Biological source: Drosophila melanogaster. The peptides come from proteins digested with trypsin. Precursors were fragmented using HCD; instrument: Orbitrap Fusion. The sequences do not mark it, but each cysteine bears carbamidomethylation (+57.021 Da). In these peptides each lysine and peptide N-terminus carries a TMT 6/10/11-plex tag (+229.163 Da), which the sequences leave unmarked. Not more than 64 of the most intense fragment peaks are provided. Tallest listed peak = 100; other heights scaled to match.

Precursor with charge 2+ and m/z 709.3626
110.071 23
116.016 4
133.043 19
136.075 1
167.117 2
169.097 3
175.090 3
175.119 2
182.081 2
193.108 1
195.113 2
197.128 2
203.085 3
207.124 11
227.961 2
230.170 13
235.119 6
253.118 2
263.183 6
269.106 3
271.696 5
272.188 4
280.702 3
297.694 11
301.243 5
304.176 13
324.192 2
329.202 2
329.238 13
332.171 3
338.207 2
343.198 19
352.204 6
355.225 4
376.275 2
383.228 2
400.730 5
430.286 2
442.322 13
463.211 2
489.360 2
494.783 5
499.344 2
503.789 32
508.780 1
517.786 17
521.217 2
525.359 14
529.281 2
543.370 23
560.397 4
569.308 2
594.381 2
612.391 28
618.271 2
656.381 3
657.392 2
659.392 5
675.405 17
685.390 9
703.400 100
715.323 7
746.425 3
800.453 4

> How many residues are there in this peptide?
Its length is 10 residues.

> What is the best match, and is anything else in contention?
VITCPPHMAY
Probability correct: 99%

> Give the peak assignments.
182.08 y1, 253.12 y2, 521.22 y4, 618.27 y5, 715.32 y6, 329.24 b1, 442.32 b2, 543.37 b3, 703.40 b4, 800.45 b5, 517.79 b7++, 525.36 b3-H2O, 685.39 b4-H2O, 508.78 b7-H2O++, 301.24 a1, 675.41 a4, 167.12 internal-PP-CO, 175.09 internal-MA-CO, 195.11 internal-PP, 203.09 internal-MA, 207.12 internal-PH-CO, 235.12 internal-PH, 269.11 internal-HM, 332.17 internal-PPH, 463.21 internal-PPHM, 110.07 immonium H, 133.04 immonium C(cam), 136.08 immonium Y, 230.17 intact tag